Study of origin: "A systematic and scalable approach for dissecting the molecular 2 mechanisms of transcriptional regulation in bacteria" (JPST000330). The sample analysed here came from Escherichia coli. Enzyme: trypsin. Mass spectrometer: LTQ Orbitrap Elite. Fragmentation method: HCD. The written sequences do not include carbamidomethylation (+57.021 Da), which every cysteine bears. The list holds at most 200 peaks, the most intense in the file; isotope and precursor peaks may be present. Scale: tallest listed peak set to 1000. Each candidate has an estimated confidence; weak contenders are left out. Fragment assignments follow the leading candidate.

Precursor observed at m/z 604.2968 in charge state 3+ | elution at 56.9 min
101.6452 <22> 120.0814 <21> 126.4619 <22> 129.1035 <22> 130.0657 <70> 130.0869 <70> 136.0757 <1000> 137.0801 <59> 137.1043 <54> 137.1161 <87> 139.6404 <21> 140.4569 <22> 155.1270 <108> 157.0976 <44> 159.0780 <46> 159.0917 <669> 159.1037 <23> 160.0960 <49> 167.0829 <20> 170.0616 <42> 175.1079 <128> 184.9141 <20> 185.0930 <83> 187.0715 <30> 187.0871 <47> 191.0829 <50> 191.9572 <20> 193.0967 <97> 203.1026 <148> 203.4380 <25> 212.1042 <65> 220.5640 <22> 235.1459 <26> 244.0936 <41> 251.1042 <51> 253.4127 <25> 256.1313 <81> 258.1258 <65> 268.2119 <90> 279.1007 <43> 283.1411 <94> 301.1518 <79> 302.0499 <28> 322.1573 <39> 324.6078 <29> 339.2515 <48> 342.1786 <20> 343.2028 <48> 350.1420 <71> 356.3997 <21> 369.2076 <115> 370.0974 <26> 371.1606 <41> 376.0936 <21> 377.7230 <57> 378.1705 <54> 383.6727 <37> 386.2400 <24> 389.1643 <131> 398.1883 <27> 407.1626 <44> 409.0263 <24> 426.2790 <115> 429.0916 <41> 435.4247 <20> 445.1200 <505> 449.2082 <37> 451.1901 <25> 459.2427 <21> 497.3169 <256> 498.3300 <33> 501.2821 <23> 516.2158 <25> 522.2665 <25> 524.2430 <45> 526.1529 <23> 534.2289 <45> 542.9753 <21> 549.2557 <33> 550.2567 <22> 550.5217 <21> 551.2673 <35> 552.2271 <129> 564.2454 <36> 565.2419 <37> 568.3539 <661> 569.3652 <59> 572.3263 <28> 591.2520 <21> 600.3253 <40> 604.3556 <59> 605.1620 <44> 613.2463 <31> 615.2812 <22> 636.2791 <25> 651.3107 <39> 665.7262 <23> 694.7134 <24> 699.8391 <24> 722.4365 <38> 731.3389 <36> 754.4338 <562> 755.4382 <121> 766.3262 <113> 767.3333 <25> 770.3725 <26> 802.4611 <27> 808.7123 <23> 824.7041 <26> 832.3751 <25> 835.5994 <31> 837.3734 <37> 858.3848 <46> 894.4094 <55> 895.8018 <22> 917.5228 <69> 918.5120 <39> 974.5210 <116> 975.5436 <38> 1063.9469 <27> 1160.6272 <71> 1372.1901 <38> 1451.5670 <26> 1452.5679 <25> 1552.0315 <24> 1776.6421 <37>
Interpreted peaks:
* 136.08 = Y immonium
* 137.08 = Y immonium 13C
* 137.12 = y1-H2O
* 155.13 = y1
* 159.08 = int. AS
* 159.09 = W immonium
* 160.10 = W immonium 13C
* 175.11 = a2
* 185.09 = b2-H2O
* 187.07 = int. AD
* 203.10 = b2
* 244.09 = int. DAG
* 256.13 = b3-H2O
* 258.13 = int. WA
* 268.21 = y2
* 301.15 = int. AASA
* 339.25 = y3
* 369.21 = y7-NH3^2
* 371.16 = b4-H2O
* 377.72 = y7^2
* 389.16 = b4
* 426.28 = y4
* 497.32 = y5
* 534.23 = b5-H2O
* 552.23 = b5
* 568.35 = y6
* 651.31 = b6
* 754.43 = y7
* 755.44 = y7 13C
* 766.33 = b7
* 767.33 = b7 13C
* 837.37 = b8
* 974.52 = y9
Best candidate: TTADYVDAGYWAASAIK(+8)
Confidence in the match: 99%
Mods: a heavy SILAC label on K17; Formula: C76[13C]6H119N17[15N]2O27; Theoretical neutral mass: 1809.8665 Da; Precursor mass error: +1.2 ppm; Share of listed intensity explained: 59%; Precursor neutral mass: 1809.869 Da; Order not shown by the fragments: A3-D4, G9-Y10